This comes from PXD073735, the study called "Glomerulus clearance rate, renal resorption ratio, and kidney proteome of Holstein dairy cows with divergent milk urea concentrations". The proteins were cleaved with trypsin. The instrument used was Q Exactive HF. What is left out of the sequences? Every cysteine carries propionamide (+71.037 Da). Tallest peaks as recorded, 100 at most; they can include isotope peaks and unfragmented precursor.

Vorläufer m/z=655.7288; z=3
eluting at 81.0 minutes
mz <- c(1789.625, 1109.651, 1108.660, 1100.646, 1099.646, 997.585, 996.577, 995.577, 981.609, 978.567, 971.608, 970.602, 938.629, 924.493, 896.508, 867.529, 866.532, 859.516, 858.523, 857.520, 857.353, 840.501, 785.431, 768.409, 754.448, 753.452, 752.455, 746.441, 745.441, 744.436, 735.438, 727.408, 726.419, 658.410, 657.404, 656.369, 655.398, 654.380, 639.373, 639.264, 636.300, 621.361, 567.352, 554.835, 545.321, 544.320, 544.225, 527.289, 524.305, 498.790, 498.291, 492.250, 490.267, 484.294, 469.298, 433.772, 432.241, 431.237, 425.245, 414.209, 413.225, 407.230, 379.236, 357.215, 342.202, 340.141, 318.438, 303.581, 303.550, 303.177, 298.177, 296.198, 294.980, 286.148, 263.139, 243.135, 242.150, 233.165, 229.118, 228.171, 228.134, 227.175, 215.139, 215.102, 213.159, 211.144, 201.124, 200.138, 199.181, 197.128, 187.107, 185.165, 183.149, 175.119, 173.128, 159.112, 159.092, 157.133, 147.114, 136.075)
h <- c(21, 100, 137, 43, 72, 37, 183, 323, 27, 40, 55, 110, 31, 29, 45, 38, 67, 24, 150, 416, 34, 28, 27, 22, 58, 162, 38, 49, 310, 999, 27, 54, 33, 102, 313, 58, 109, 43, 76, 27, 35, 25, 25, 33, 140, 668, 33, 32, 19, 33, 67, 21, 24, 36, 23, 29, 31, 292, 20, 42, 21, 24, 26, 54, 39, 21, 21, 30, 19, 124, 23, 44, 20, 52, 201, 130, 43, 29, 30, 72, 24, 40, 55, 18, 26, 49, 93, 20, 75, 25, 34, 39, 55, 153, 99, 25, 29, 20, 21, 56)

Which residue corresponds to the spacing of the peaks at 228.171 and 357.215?
A gap of 129.044 fits glutamate (E), residue mass 129.043.

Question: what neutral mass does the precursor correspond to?
1964.165 Da. Working: subtract the proton mass 1.00728 from the m/z, then multiply by 3.

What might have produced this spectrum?
VKEPLSVLEILSLIQQR (confidence 99%)

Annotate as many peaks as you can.
175.119 y1, 303.177 y2, 431.237 y3, 544.320 y4, 657.404 y5, 744.436 y6, 857.520 y7, 970.602 y8, 1099.646 y9, 228.171 b2, 357.215 b3, 567.352 b5, 753.452 b7, 866.532 b8, 433.772 b8(2+), 995.577 b9, 498.291 b9(2+), 1108.660 b10, 554.835 b10(2+), 286.148 y2-NH3, 413.225 y3-H2O, 414.209 y3-NH3, 527.289 y4-NH3, 726.419 y6-H2O, 727.408 y6-NH3, 840.501 y7-NH3, 211.144 b2-NH3, 735.438 b7-H2O, 159.112 int SV-CO, 173.128 int LS-CO, 185.165 int VL-CO, 187.107 int SV, 199.181 int IL-CO, 201.124 int LS, 213.159 int VL, 215.139 int LE-CO, 227.175 int IL, 242.150 int IQ, 243.135 int LE, 298.177 int PLS, 342.202 int VLE, 469.298 int LEIL, 639.373 int PLSVLE, 432.241 y3 iso1, 498.790 b9(2+) iso1, 545.321 y4 iso1, 658.410 y5 iso1, 745.441 y6 iso1, 746.441 y6 iso2, 858.523 y7 iso1, 867.529 b8 iso1, 971.608 y8 iso1, 996.577 b9 iso1, 997.585 b9 iso2, 1100.646 y9 iso1

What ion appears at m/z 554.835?
The ion b10(2+) accounts for m/z 554.835: the first 10 residues (VKEPLSVLEI), charge 2+.

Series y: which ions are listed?
y1, y2, y3, y4, y5, y6, y7, y8 and y9.